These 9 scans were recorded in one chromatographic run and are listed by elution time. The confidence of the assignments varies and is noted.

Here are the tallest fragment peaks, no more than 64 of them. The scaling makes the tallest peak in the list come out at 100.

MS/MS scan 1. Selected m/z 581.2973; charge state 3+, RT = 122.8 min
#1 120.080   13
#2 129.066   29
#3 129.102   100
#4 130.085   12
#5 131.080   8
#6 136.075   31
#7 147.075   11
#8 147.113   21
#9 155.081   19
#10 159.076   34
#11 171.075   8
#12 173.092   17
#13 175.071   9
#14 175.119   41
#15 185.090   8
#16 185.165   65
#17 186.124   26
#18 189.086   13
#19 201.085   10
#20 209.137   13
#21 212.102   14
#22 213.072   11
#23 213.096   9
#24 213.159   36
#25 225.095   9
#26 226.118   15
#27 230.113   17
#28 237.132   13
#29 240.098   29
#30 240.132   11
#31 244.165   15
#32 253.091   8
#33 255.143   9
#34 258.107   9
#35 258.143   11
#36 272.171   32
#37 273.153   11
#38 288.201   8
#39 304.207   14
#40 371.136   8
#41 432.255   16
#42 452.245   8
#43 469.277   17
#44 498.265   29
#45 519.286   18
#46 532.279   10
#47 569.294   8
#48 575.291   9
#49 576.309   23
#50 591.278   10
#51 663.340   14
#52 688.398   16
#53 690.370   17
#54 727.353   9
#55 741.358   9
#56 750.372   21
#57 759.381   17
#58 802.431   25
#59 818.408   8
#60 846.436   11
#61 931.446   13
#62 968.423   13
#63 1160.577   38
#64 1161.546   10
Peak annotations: 175.119 y1 +R, 272.171 y2 +P, 498.265 y4 +PE, 569.294 y5 +A, 155.081 b2 +GP, 226.118 b3 +A, 591.278 b8, 759.381 b10 +PA, 255.143 y2-NH3, 741.358 b10-H2O, 575.291 prec-NH3+++
Putative peptide: GPAGPGPGPAPGTGTAPEPR at M+1 (confidence 80%)

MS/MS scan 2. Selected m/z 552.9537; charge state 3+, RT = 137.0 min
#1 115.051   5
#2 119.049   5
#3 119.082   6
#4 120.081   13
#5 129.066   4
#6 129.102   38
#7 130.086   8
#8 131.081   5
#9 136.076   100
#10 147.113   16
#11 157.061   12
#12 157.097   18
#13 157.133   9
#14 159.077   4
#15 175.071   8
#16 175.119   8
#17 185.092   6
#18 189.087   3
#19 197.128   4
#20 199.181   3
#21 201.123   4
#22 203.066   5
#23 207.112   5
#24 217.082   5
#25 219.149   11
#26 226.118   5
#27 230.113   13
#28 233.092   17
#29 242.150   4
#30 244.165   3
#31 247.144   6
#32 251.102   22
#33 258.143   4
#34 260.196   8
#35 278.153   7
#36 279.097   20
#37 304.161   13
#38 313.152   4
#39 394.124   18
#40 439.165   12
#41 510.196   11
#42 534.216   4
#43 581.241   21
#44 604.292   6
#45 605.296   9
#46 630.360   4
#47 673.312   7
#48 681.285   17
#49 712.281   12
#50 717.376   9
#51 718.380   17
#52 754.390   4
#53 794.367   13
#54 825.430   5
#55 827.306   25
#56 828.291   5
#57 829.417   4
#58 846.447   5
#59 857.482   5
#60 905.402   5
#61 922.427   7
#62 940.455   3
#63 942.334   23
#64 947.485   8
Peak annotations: 147.113 y1 +K, 673.312 y6, 242.150 b3 +AIG, 129.102 y1-H2O, 130.086 y1-NH3, 258.143 y2-H2O, 157.133 a2
Putative peptide: AIGASEDKLVPADNEK (confidence 55%)

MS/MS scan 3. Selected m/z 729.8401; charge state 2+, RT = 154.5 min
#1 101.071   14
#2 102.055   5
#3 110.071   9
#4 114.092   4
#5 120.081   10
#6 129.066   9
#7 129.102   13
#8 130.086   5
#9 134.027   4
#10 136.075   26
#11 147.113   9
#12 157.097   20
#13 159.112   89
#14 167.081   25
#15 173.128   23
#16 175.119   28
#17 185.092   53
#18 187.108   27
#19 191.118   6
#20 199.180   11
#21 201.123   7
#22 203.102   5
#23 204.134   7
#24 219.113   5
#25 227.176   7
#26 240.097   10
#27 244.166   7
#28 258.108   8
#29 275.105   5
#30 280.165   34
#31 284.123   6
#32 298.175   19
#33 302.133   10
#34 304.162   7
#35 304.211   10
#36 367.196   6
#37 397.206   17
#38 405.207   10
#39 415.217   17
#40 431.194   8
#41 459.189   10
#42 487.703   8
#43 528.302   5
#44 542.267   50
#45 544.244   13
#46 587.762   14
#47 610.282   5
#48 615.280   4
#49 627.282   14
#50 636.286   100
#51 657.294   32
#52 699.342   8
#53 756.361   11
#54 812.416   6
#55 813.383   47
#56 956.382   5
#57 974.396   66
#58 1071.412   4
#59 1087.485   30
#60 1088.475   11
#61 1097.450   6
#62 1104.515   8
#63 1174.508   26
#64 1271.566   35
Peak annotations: 175.119 y1 +R, 304.162 y2 +E, 405.207 y3 +T, 542.267 y4 +H, 657.294 y5 +D, 756.361 y6 +V, 813.383 y7 +G, 974.396 y8 +C[+58.0055], 487.703 y8++, 1087.485 y9 +L, 544.244 y9++, 1174.508 y10 +S, 587.762 y10++, 1271.566 y11 +P, 636.286 y11++, 187.108 b2 +SV, 956.382 y8-H2O, 627.282 b6-H2O, 159.112 a2, 129.102 GV-CO internal, 157.097 GV internal, 167.081 PS-H2O internal, 173.128 SL-CO internal, 185.092 PS internal, 201.123 SL internal, 275.105 LC[+58.0055] internal, 280.165 PSL-H2O internal, 298.175 PSL internal, 431.194 LC[+58.0055]GV internal, 459.189 PSLC[+58.0055] internal, 615.280 PSLC[+58.0055]GV internal, 102.055 Imm-E, 110.071 Imm-H
Putative peptide: SVPSLC[+58.0055]GVDHTER at M+1 (confidence 99%)

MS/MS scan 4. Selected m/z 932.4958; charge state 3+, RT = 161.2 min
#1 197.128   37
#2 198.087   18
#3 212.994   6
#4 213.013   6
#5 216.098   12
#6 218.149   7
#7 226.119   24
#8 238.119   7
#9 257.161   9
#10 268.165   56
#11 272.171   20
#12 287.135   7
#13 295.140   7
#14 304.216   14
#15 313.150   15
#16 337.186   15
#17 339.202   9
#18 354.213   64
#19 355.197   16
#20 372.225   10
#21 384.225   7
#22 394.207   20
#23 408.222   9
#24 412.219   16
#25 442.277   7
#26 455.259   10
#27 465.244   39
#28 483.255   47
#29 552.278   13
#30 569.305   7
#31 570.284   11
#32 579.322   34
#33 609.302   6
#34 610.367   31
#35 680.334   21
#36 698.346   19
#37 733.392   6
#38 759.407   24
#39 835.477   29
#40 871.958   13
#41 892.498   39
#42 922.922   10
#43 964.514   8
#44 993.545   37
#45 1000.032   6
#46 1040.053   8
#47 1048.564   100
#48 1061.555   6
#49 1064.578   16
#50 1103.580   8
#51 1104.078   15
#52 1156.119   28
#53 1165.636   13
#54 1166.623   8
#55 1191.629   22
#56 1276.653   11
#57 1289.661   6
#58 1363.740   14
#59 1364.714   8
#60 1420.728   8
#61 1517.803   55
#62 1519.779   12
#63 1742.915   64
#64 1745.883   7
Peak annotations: 272.171 y2 +PR, 442.277 y4 +GL, 257.161 y5++ +A, 610.367 y6 +P, 835.477 y8 +PQ, 892.498 y9 +G, 993.545 y10 +T, 1064.578 y11 +A, 1165.636 y12 +T, 1363.740 y14 +PT, 1517.803 y16 +PG, 759.407 y16++, 1742.915 y18 +PQ, 871.958 y18++, 964.514 y20++ +GK, 1000.032 y21++ +A, 1048.564 y22++ +P, 1156.119 y24++ +SQ, 1191.629 y25++ +A, 216.098 b3 +GSA, 313.150 b4 +P, 412.219 b5 +V, 483.255 b6 +A, 570.284 b7 +S, 698.346 b8 +Q, 1276.653 b14, 1040.053 y22-NH3++, 1103.580 y23-H2O++, 1104.078 y23-NH3++, 198.087 b3-H2O, 295.140 b4-H2O, 394.207 b5-H2O, 465.244 b6-H2O, 552.278 b7-H2O, 680.334 b8-H2O, 384.225 a5, 455.259 a6, 197.128 PV internal, 226.119 QP internal, 268.165 APV internal, 287.135 ASQ internal, 339.202 APVA internal, 354.213 KPQ internal, 355.197 SAPV internal, 579.322 PAGKPQ internal
Putative peptide: GSAPVASQPAGKPQPGPTTATGPQPAGLPR at M+2 (confidence 99%)

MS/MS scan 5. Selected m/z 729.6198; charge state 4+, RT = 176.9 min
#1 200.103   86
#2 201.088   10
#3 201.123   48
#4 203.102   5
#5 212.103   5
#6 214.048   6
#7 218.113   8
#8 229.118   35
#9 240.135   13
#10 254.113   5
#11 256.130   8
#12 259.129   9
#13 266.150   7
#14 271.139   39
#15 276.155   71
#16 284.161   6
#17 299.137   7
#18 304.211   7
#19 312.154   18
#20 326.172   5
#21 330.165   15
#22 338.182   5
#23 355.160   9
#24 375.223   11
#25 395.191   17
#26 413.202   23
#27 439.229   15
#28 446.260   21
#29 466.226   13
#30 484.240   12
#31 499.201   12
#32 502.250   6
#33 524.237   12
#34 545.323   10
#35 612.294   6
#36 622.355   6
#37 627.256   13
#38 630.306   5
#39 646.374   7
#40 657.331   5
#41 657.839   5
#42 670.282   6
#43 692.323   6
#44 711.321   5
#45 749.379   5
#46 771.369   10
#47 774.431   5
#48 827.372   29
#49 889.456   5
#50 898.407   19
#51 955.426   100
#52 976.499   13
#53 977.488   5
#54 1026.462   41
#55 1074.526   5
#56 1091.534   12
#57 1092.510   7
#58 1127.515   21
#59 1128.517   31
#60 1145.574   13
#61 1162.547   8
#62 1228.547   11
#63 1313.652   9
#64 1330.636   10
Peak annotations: 276.155 y2 +KE, 375.223 y3 +V, 446.260 y4 +A, 545.323 y5 +V, 646.374 y6 +T, 774.431 y7 +Q, 889.456 y8 +D, 976.499 y9 +S, 1091.534 y10 +N[+0.9840], 1162.547 y11 +A, 1330.636 y13 +PA, 200.103 b2 +AQ, 271.139 b3 +A, 439.229 b5 +PA, 259.129 y2-NH3, 1313.652 y26-NH3++, 254.113 b3-NH3, 240.135 APA internal, 266.150 PAP internal, 326.172 PVE internal, 355.160 PAAN[+0.9840] internal, 395.191 PPAE internal, 484.240 EEPK internal, 524.237 PPAEE internal, 622.355 PKPVEA internal
Putative peptide: AQAPAPPAEEPKPVEAPAAN[+0.9840]SDQTVAVKE at M+2 (confidence 90%)

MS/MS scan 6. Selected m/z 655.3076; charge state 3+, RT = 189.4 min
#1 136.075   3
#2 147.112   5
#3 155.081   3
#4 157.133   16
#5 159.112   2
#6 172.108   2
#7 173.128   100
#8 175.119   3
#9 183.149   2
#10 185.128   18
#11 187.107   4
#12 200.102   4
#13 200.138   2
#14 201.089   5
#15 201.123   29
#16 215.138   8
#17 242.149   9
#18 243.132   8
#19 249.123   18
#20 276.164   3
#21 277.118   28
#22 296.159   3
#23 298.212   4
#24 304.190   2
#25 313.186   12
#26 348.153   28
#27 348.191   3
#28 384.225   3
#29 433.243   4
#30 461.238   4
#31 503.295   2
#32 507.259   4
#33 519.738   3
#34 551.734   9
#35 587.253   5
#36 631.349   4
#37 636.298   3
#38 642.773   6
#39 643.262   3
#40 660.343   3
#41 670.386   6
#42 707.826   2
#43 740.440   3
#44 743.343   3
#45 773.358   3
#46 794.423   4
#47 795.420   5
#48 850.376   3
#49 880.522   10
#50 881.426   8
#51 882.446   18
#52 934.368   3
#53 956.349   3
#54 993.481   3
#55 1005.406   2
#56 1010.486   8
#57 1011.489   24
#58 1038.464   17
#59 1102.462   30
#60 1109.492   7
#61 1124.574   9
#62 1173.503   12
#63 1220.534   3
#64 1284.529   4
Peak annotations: 147.112 y1 +K, 507.259 y4 +NM[+15.9949]V, 636.298 y5 +E, 773.358 y6 +H, 934.368 y7 +C[+58.0055], 1005.406 y8 +A, 1102.462 y9 +P, 551.734 y9++, 1173.503 y10 +A, 587.253 y10++, 707.826 y12++ +LQ, 743.343 y13++ +A, 201.123 b2 +TV, 348.191 b3 +F, 1038.464 y9-CH4SO, 519.738 y9-CH4SO++, 1284.529 y11-NH3, 642.773 y11-NH3++, 173.128 a2, 313.186 ALQ internal, 348.153 FEA internal, 384.225 ALQA internal, 461.238 FEAL internal
Putative peptide: TVFEALQAPAC[+58.0055]HENM[+15.9949]VK at M+2 (confidence 99%)

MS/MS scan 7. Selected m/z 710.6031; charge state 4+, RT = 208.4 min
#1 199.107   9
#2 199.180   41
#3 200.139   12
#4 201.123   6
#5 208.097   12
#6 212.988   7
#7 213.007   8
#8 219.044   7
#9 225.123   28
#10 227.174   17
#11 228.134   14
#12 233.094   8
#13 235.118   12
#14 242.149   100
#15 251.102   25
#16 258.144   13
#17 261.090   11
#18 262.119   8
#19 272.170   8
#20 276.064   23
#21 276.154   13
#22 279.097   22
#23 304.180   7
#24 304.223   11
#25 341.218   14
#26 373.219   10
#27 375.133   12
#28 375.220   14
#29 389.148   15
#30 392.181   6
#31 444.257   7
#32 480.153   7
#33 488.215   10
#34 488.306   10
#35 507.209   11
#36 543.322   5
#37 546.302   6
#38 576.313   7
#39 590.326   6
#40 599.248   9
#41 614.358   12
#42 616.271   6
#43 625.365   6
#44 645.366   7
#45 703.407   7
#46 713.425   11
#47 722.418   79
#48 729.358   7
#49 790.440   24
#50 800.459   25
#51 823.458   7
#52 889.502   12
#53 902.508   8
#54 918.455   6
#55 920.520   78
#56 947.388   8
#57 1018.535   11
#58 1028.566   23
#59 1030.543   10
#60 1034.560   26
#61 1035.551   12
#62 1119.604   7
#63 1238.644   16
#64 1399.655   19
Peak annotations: 590.326 y5, 703.407 y6 +L, 790.440 y7 +S, 889.502 y8 +V, 1018.535 y9 +E, 1119.604 y10 +T, 227.174 b2 +LI, 199.180 a2
Putative peptide: LILNYSPRDEEEEMTEVSLDATKR at M+1 (confidence 85%)

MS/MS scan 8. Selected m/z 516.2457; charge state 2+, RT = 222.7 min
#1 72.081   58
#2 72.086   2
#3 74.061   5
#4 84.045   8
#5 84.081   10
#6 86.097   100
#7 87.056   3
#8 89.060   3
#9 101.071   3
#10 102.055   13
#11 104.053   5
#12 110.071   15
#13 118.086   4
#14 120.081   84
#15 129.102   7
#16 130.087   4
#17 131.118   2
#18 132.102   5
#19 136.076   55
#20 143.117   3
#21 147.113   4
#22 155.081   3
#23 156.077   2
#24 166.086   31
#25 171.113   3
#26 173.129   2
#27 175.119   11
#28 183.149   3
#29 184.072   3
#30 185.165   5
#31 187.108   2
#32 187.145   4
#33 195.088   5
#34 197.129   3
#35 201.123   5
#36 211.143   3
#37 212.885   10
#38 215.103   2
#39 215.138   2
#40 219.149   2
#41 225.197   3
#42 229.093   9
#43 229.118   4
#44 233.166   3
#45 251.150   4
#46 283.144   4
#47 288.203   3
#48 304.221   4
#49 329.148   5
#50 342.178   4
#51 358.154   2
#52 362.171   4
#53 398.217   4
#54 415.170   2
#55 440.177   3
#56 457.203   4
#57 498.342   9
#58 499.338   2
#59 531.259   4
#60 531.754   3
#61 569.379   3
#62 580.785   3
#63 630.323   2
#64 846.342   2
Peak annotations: 166.086 y1 +F, 329.148 y2 +Y, 229.093 b2 +NN, 342.178 b3 +I, 457.203 b4 +D, 440.177 b4-NH3, 87.056 a1, 187.108 DV-CO internal, 201.123 ID-CO internal, 215.103 DV internal, 229.118 ID internal, 362.171 DVF internal, 72.081 Imm-V, 86.097 Imm-L/I, 120.081 Imm-F, 136.076 Imm-Y
Putative peptide: NNIDVFYF (confidence 35%)

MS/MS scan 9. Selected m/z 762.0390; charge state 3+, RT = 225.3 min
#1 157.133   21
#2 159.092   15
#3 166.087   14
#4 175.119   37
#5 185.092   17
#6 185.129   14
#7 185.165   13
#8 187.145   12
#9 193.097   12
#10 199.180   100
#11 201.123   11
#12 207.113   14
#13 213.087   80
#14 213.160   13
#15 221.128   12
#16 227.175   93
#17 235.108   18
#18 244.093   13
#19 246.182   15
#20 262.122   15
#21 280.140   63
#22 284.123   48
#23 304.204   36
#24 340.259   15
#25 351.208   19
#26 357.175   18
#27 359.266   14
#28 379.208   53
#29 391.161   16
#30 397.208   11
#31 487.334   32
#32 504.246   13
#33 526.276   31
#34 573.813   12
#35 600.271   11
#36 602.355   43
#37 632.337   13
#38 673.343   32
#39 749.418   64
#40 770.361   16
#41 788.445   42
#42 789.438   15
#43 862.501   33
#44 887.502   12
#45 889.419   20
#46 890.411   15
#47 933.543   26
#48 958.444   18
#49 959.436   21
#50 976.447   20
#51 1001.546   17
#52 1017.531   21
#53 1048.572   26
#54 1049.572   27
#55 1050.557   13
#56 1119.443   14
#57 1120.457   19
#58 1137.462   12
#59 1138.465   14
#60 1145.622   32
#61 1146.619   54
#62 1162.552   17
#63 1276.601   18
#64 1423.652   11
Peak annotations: 246.182 y2 +VK, 359.266 y3 +L, 602.355 y5 +NE, 749.418 y6 +F, 862.501 y7 +L, 933.543 y8 +A, 1048.572 y9 +D, 1145.622 y10 +P, 280.140 b3 +AAH, 379.208 b4 +V, 526.276 b5 +F, 673.343 b6 +F, 889.419 b8 +TD, 976.447 b9 +S, 1137.462 b10 +C[+58.0055], 958.444 b9-H2O, 1119.443 b10-H2O, 284.123 PDA internal, 357.175 NEL internal, 391.161 FNE internal, 397.208 PDAL internal, 504.246 LFNE internal, 1049.572 y9 13C, 1138.465 b10 13C, 1146.619 y10 13C
Putative peptide: AAHVFFTDSC[+58.0055]PDALFNELVK at M+2 (confidence 90%)

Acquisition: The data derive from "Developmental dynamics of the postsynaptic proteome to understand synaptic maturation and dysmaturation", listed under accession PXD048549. Organisms in this study: Callithrix jacchus and Mus musculus. The sample: health: normal; time: adult; extract: postsynaptic density fraction. Digest: trypsin. Acquisition details: instrument Q Exactive HF-X, fragmentation HCD.